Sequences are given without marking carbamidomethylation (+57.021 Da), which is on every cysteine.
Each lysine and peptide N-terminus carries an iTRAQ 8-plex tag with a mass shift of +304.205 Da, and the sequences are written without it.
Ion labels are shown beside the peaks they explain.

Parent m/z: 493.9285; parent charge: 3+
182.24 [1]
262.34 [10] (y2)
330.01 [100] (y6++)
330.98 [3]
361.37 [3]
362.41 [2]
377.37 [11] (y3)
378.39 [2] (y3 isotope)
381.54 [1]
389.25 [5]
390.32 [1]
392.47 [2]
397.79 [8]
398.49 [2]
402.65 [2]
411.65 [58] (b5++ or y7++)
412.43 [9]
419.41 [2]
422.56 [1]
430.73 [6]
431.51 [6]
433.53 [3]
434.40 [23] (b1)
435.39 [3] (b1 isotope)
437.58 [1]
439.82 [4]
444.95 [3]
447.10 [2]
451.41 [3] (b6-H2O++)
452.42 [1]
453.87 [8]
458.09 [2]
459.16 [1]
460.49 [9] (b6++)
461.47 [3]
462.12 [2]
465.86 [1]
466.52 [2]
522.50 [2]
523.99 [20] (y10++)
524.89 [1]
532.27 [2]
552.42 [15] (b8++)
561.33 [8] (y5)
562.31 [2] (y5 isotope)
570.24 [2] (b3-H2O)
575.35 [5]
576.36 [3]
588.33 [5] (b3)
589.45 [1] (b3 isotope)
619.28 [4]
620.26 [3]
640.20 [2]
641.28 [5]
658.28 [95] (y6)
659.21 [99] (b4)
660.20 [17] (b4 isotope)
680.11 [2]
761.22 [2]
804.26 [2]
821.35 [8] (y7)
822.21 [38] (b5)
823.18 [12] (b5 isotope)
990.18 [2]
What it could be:
1) EPGAYPALDSR (99%)
Calculated mass: 1478.7672 Da | Explained intensity: 82%

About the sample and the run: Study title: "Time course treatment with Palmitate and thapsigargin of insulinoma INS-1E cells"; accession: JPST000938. Material from Rattus rattus was analysed. Peptides were generated by digestion with trypsin. Instrument = LTQ Orbitrap Velos; fragmentation = CID. Fragment tolerance: 0.5 m/z.